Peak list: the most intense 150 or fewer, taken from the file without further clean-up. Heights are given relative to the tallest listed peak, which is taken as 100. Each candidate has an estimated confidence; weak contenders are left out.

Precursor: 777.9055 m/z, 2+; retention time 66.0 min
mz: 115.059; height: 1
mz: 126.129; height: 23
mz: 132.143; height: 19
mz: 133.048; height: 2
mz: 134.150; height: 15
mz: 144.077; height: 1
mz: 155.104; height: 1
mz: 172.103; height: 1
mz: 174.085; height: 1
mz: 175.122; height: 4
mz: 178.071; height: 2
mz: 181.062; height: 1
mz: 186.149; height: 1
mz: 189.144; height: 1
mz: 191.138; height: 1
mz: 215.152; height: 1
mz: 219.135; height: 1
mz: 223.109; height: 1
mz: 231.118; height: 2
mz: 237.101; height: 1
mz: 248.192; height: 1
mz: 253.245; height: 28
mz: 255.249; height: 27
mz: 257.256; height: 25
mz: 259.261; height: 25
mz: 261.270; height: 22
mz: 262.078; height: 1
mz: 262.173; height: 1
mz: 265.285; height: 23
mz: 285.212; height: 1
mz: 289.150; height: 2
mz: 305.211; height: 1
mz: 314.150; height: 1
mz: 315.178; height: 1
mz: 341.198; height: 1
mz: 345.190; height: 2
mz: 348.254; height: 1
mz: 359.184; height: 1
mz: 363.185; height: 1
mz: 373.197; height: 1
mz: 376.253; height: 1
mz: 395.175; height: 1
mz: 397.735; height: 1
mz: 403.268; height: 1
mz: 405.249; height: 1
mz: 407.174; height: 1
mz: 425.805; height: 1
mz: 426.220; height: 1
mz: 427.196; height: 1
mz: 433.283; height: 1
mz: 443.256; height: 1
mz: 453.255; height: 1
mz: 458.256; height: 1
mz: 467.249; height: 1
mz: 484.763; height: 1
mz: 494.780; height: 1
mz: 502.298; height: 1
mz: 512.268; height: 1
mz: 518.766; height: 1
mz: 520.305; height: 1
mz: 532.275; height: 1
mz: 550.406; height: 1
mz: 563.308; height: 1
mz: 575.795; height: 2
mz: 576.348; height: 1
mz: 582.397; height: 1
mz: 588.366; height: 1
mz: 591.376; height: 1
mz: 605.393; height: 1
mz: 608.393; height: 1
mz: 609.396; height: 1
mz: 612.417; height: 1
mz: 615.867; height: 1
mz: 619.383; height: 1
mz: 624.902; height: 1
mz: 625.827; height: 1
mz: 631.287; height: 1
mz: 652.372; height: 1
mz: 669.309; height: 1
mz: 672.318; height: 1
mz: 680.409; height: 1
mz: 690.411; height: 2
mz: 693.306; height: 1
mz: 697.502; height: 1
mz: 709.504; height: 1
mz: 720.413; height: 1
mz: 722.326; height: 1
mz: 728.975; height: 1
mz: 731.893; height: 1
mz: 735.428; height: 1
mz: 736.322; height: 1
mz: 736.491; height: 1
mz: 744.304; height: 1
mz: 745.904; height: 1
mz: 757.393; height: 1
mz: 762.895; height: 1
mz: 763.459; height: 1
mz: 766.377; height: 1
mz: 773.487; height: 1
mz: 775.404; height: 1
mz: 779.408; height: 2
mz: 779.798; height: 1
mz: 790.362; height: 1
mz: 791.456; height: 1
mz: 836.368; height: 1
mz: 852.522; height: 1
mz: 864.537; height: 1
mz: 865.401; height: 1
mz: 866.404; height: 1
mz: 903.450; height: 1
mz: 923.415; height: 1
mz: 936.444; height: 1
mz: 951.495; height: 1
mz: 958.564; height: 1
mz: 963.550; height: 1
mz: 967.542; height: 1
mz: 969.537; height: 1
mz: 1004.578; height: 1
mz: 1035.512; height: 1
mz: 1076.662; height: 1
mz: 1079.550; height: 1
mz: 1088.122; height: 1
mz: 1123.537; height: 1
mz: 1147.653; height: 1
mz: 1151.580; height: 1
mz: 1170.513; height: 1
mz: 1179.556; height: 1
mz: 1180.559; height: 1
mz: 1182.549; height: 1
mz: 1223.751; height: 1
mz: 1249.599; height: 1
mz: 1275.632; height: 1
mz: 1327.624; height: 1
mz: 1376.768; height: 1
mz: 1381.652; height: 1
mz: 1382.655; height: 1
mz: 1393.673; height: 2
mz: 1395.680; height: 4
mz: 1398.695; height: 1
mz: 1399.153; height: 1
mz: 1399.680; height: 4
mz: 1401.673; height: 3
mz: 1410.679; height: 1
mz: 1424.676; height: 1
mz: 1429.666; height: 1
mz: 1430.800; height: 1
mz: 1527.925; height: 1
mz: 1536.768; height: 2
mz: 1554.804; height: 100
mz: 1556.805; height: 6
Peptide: [TMTpro]-AGSVATC[Carbamidomethyl]QAVMR (highly likely)
Modified residues: a TMTpro tag on the N-terminus and carbamidomethylation on C7
Elemental formula: C57[13C]7H112N18[15N]2O20S2
Theoretical neutral mass: 1553.7979 Da
Precursor error: -0.9 ppm
Explained intensity: 43%
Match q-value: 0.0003
Neutral mass: 1553.796 Da
Order taken from the database: G2-S3, A9-M11
Peak identities: 1554.804 -> parent, 126.129 -> reporter ion, 132.143 -> reporter ion, 134.150 -> reporter ion, 175.122 -> y1, 690.411 -> b5, 936.444 -> y8, 1179.556 -> y11, 591.376 -> a4, 791.456 -> b6, 865.401 -> y7, 619.383 -> b4, 1035.512 -> y9, 520.305 -> b3, 376.253 -> b1, 763.459 -> a6, 866.404 -> y7 isotope, 502.298 -> b3-H2O, 348.254 -> a1, 1180.559 -> y11 isotope, 951.495 -> b7, 458.256 -> y4-H2O, 1079.550 -> b8

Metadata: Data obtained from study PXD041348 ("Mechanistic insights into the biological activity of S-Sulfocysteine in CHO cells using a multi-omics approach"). Source species: Cricetulus griseus. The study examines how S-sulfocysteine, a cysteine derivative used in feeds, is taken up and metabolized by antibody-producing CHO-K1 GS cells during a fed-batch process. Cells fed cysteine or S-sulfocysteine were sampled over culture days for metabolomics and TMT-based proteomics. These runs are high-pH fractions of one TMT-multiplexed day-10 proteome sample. Experimental condition: run type: fraction series; strain: CHO-K1 GS; material: cells; extract: tryptic peptides, high pH reversed-phase fraction; fraction: fraction 3. Proteolytic enzyme: trypsin. The instrument used was timsTOF Pro.